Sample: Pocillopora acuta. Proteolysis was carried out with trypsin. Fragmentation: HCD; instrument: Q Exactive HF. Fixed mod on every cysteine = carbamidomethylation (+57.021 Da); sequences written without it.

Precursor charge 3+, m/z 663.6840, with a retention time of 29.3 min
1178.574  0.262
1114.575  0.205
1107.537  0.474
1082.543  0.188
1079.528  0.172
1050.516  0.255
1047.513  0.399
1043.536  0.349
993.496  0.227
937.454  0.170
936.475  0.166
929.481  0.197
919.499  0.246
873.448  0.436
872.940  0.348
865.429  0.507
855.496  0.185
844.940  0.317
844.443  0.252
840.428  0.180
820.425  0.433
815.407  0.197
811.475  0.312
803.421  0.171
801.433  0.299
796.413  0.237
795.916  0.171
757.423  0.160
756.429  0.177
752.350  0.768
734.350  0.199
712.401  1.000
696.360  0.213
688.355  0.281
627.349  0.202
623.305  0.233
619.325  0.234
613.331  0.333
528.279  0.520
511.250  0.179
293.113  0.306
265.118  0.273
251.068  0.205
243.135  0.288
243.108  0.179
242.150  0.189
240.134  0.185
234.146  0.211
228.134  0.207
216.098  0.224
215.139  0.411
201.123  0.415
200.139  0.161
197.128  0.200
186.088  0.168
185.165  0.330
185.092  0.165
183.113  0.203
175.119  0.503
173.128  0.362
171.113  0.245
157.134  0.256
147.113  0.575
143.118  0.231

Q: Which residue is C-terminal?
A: Lysine, written K.

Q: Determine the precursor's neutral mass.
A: Multiplying (m/z − 1.00728) by 3 gives a neutral mass of 1988.030 Da.

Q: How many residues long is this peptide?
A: It contains 20 residues.

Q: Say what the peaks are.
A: 147.113 [y1], 234.146 [y2], 623.305 [y5], 752.350 [y6], 865.429 [y7], 936.475 [y8], 993.496 [y9], 1050.516 [y10], 1107.537 [y11], 1178.574 [y12], 613.331 [b6], 712.401 [b7], 811.475 [b8], 688.355 [y6-CH4SO], 801.433 [y7-CH4SO], 1043.536 [y11-CH4SO], 1114.575 [y12-CH4SO], 157.134 [a2], 186.088 [internal AGG], 228.134 [internal VAG], 242.150 [internal GAI], 243.108 [internal AGGG]

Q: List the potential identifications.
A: AIKNDAVVAGGGAIEM[Oxidation]ELSK
Probability correct: 98%

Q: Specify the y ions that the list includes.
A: y1, y2, y5, y6, y7, y8, y9, y10, y11 and y12.

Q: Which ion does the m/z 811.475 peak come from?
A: m/z: 811.475 | Ion: b8 | Description: the first 8 residues (AIKNDAVV), charge 1+